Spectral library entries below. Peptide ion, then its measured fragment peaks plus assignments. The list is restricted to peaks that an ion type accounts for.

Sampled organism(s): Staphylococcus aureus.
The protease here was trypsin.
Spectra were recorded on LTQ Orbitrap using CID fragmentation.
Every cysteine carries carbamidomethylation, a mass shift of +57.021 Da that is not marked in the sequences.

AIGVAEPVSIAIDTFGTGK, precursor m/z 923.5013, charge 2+
412.255	0.02 "b5"
509.272	0.01 "y5"
513.304	0.04 "a6"
523.287	0.03 "b6-H2O"
541.298	0.12 "b6"
610.320	0.04 "y6"
653.358	0.01 "y13^2+"
653.860	0.02 "y13^2+ isotope"
725.346	0.09 "y7"
737.420	0.05 "b8"
824.446	0.03 "b9"
831.441	0.06 "y17^2+"
838.430	0.07 "y8"
909.469	0.21 "y9"
914.495	0.05 "prec-H2O^2+"
937.535	0.04 "b10"
1008.575	0.04 "b11"
1022.551	0.08 "y10"
1109.584	0.15 "y11"
1121.661	0.04 "b12"
1236.676	0.02 "b13"
1287.693	0.02 "y13-H2O"
1305.705	1.00 "y13"
1337.737	0.02 "b14"
1434.749	0.19 "y14"
1466.791	0.02 "b15-H2O"
1484.804	0.02 "b15"
1505.786	0.21 "y15"
1642.861	0.02 "b17"
Assignment confidence: 99%